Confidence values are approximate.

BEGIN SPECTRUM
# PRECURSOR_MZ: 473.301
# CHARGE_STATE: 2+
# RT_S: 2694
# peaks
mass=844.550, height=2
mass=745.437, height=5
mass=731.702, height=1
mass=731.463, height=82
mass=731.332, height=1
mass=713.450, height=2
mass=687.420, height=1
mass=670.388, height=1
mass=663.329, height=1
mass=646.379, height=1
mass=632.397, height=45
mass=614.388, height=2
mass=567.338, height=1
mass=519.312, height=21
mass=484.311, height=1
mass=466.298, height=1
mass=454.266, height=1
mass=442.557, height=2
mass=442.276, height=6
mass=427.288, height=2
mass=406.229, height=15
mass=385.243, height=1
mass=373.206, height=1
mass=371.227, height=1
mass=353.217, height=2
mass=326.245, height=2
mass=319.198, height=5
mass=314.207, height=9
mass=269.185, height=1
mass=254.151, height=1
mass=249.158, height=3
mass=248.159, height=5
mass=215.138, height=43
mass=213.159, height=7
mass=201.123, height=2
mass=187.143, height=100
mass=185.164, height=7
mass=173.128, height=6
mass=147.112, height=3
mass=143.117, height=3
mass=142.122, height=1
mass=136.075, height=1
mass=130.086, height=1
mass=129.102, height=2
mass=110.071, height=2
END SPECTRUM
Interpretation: TLVLLSATK - very high
Modifications: none | Bonds covered: 8 of 8 | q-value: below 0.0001 | Precursor neutral mass: 944.587 Da | Order not fixed by the main ion series: none
Annotated peaks: {"a2": 187.143, "y7": 731.463, "y6": 632.397, "b2": 215.138, "y5": 519.312, "y4": 406.229, "b3": 314.207, "internal LV-CO": 185.164, "internal LV": 213.159, "internal LS-CO": 173.128, "y3": 319.198, "y2": 248.159, "y1": 147.112, "y7-H2O": 713.450, "y1-H2O": 129.102, "y8": 844.550, "internal LS": 201.123, "internal LVL": 326.245, "y6-H2O": 614.388, "b4": 427.288, "y1-NH3": 130.086, "internal LSAT": 373.206, "internal LLSA": 385.243}

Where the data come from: The biological source of the sample is Homo sapiens. Sample details: material: colon biopsy tissue; clinical group: severe ulcerative colitis; treatment: none (no infliximab history). Enzymatic digestion was performed using trypsin. Recorded with HCD fragmentation (instrument: Orbitrap Exploris 480).